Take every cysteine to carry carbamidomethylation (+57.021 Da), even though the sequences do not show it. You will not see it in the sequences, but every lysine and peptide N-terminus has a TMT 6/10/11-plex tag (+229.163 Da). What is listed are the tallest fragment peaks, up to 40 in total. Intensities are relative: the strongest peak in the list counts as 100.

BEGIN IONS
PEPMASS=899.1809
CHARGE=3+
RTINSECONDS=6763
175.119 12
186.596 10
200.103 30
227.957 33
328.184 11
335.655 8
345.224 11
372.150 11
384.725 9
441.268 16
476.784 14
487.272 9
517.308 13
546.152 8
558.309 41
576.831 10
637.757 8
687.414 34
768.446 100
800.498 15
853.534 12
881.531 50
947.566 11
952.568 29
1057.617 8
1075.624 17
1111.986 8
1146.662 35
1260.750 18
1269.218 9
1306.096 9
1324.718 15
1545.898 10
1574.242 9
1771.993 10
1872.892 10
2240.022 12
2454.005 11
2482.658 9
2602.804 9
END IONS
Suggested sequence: EQAPLIAQAGDLIAQFLGLATGLR [99%]
Monoisotopic mass: 2694.5271 Da | Mass error: -2.3 ppm | Explained intensity: 62% | Cleavages seen: 13 of 23 | Protein match: Aladin (Aladin, Q9W351) | Species: Drosophila melanogaster | Neutral mass: 2694.521 Da | Residues whose order the peaks leave open: E1-Q2, P4-L5, Q8-I13, G18-L19, A20-T21, G22-L23
Annotated peaks:
- 175.119: y1
- 200.103: int. QA
- 345.224: y3
- 372.150: int. QAGD
- 487.272: b2
- 517.308: y5
- 558.309: b3
- 687.414: y7
- 768.446: b5
- 800.498: y8
- 853.534: a6
- 881.531: b6
- 947.566: y9
- 952.568: b7
- 1057.617: y10-18
- 1075.624: y10
- 1146.662: y11

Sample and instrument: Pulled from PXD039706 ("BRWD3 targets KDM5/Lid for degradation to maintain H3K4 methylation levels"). The sample derives from Drosophila melanogaster. Sample conditions: material: embryos; time: 18-24 h after egg laying; extract: anti-HA immunoprecipitation; mixed conditions: BRWD3-HA IP and Oregon-R control IP, 3 replicates each. The protease here was trypsin. Fragmentation by HCD; spectra measured on Orbitrap Fusion.